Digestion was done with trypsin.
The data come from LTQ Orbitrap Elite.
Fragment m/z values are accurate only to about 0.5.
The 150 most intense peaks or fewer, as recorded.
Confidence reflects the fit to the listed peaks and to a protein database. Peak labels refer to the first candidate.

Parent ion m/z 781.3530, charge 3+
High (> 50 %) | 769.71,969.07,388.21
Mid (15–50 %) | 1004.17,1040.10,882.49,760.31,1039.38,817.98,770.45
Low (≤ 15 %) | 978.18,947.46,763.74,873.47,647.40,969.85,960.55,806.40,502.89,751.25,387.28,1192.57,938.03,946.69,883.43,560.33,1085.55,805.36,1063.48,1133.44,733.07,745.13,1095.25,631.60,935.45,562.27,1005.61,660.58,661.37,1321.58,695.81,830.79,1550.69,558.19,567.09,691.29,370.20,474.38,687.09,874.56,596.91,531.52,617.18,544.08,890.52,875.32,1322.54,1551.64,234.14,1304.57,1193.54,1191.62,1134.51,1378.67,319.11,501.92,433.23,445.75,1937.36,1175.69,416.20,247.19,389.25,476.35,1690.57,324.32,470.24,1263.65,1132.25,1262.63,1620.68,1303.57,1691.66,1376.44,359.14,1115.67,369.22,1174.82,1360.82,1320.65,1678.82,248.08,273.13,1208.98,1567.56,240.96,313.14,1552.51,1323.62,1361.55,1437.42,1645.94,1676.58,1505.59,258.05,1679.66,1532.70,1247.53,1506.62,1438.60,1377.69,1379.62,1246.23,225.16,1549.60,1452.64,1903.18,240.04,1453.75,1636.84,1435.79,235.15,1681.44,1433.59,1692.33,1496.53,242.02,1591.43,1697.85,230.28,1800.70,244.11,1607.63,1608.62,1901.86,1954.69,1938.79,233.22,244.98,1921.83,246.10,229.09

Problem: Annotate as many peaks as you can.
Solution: 388.21 [y_3+], 560.33 [y_5+], 647.40 [y_6+], 890.52 [y_9+], 947.46 [y_10+], 474.38 [y_10++], 502.89 [y_11++], 1133.44 [y_12+], 567.09 [y_12++], 695.81 [y_14++], 760.31 [y_15++], 817.98 [y_16++], 882.49 [y_17++], 946.69 [y_18++], 1004.17 [y_19++], 1039.38 [y_20++], 978.18 [b_19++], 370.20 [y_3-H2O+], 558.19 [y_12-H2O++], 751.25 [y_15-H2O++], 319.11 [b_3-NH3+], 562.27 [b_5-NH3+], 691.29 [b_6-NH3+], 805.36 [b_7-H2O+], 806.40 [b_7-NH3+], 935.45 [b_8-NH3+], 1063.48 [b_9-NH3+], 1192.57 [b_10-NH3+], 969.07 [b_19-H2O++], 1085.55 [b_21-H2O++], 873.47 [y_17-H2O++ or y_9-NH3+], 389.25 [y_3+ iso1], 1134.51 [y_12+ iso1], 1193.54 [b_10-NH3+ iso1]

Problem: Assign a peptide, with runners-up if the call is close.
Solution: QK[+8.0142]ANEEDEQEEGGDGASGDPK[+8.0142]K[+8.0142]
Match confidence: secure
Runners-up: none in contention

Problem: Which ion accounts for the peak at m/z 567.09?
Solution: m/z: 567.09 | Ion: y_12++ | Description: the last 12 residues (EGGDGASGDPKK), charge 2+

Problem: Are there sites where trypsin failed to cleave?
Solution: The peptide contains none.